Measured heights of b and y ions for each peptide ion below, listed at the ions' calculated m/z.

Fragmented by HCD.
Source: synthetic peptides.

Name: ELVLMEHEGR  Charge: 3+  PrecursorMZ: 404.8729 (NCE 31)
175.119	19.0 y1+
232.140	27.1 y2+
243.134	10.3 b2+
249.625	58.5 y4++
314.146	22.0 y5++
361.183	32.6 y3+
379.666	91.6 y6++
436.208	100.0 y7++
485.742	17.0 y8++
498.242	67.0 y4+
627.284	89.3 y5+
758.325	79.6 y6+
871.409	11.3 y7+

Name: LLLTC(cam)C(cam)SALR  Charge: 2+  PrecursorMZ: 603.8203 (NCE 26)
175.119	17.8 y1+
227.175	68.8 b2+
340.259	6.2 b3+
383.670	7.7 y6++
434.194	6.5 y7++
490.736	41.9 y8++
547.278	21.5 y9++
606.303	24.5 y5+
766.333	42.0 y6+
867.381	95.5 y7+
980.465	100.0 y8+
1093.549	38.1 y9+

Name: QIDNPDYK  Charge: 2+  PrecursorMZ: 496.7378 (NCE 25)
147.113	13.7 y1+
242.150	10.2 b2+
261.632	0.4 y4++
310.176	76.2 y2+
318.653	2.0 y5++
357.177	1.5 b3+
376.167	5.4 y6++
425.203	7.5 y3+
432.709	1.1 y7++
471.220	5.4 b4+
522.256	100.0 y4+
636.299	21.3 y5+
683.299	4.9 b6+
751.326	68.1 y6+
846.363	1.5 b7+
864.410	6.2 y7+

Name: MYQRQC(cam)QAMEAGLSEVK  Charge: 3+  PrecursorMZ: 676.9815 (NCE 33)
147.113	83.3 y1+
246.181	52.3 y2+
295.111	24.2 b2+
375.224	6.9 y3+
434.184	16.1 b6++
462.256	51.6 y4+
498.213	25.2 b7++
533.732	49.6 b8++
575.340	8.1 y5+
579.271	21.0 b4+
632.361	86.0 y6+
703.398	100.0 y7+
707.329	19.4 b5+
803.887	16.1 y14++
832.441	92.6 y8+
867.360	25.6 b6+
867.917	54.7 y15++
949.448	41.4 y16++
963.482	65.2 y9+
995.419	21.6 b7+
1034.519	42.4 y10+
1066.456	52.1 b8+
1197.496	7.0 b9+

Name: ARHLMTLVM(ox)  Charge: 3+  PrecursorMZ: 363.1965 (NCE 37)
166.053	85.2 y1+
183.106	13.2 b3++
228.146	56.7 b2+
239.648	20.4 b4++
265.122	4.2 y2+
305.168	12.7 b5++
355.692	9.1 b6++
365.204	100.0 b3+
478.288	77.7 b4+
609.329	24.9 b5+
710.377	28.7 b6+
823.461	5.6 b7+

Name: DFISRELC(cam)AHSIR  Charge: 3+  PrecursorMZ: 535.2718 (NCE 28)
175.119	20.1 y1+
256.651	10.8 y4++
263.103	26.0 b2+
292.169	6.2 y5++
372.185	9.0 y6++
375.235	16.1 y3+
428.727	11.9 y7++
512.294	24.9 y4+
583.331	9.0 y5+
614.814	73.2 y10++
619.320	7.2 b5+
671.356	100.0 y11++
744.891	18.4 y12++
748.362	12.5 b6+
861.446	11.2 b7+

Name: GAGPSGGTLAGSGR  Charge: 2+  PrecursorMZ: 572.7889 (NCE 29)
129.066	4.7 b2+
175.119	5.4 y1+
186.087	4.7 b3+
232.140	4.0 y2+
283.140	3.3 b4+
319.172	3.2 y3+
370.172	7.9 b5+
376.194	24.6 y4+
427.194	5.2 b6+
447.231	24.5 y5+
480.249	80.6 y11++
508.760	100.0 y12++
544.278	3.8 y13++
560.315	14.1 y6+
661.363	8.8 y7+
698.347	3.8 b9+
718.384	21.8 y8+
775.406	27.8 y9+
862.438	21.8 y10+
959.490	5.1 y11+
1016.512	3.6 y12+

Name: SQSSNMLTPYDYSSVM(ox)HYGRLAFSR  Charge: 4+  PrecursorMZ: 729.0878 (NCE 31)
175.119	17.5 y1+
216.098	80.3 b2+
303.130	12.3 b3+
403.735	5.6 y7++
485.267	9.6 y8++
504.205	5.9 b5+
509.589	4.4 y13+++
553.796	6.3 y9++
627.314	9.8 y10++
656.640	6.0 y16+++
676.848	5.2 y11++
688.991	62.0 y17+++
720.364	37.7 y12++
722.674	19.1 y18+++
748.329	5.8 b7+
763.880	39.7 y13++
845.412	46.3 y14++
849.377	5.2 b8+
902.925	46.1 y15++
984.457	32.5 y16++
1032.983	100.0 y17++
1083.507	33.9 y18++
1140.049	11.0 y19++
1205.570	4.7 y20++